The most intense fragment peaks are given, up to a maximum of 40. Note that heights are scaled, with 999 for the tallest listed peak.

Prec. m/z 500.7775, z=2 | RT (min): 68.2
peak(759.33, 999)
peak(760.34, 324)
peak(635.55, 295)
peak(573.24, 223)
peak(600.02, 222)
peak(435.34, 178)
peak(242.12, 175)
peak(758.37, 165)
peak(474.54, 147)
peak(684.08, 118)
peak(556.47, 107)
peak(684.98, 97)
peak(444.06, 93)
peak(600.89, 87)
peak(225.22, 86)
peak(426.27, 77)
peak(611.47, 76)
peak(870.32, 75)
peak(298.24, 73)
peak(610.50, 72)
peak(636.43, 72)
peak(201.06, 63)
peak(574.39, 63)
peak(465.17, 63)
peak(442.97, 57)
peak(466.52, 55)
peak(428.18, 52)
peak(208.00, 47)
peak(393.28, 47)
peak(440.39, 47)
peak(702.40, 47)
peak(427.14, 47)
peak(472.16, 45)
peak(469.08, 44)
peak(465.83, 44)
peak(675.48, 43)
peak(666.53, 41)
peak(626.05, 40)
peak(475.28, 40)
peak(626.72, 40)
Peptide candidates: {"LQGEFQLR[Label:13C(6)15N(4)]": 0.99}
Modifications: a heavy SILAC label on R8
Chemical formula: C38[13C]6H71N9[15N]4O13
Calculated monoisotopic mass: 999.5377 Da
Precursor mass error: +2.7 ppm
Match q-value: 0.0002
Fragment ions:
225.22,b2-NH3
242.12,b2
298.24,y2
426.27,y3
428.18,b4
435.34,y7-H2O^2
573.24,y4
574.39,y4 iso1
702.40,y5
759.33,y6
760.34,y6 iso1
870.32,y7-NH3

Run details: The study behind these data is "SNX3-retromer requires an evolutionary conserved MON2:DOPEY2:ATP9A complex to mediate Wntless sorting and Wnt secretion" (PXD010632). Derived from Homo sapiens. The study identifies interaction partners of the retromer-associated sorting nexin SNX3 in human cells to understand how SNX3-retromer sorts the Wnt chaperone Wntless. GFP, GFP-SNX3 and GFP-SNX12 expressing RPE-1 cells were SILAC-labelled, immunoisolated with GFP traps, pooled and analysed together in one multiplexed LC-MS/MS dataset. SILAC-labelled (light/medium/heavy) RPE-1 cells lysed in NP40 buffer; GFP nanotrap immunoisolation; pooled beads eluted in LDS buffer; SDS-PAGE separation; LC-MS/MS on LTQ Orbitrap Velos. The sample: strain: RPE-1; material: cell lysate; extract: GFP nanotrap immunoprecipitation; silac channels: GFP (light), GFP-SNX3 (medium), GFP-SNX12 (heavy). The protein sample was treated with trypsin for digestion. MS/MS on LTQ Orbitrap Velos, fragmentation by CID. Fragment m/z values are accurate only to about 0.5.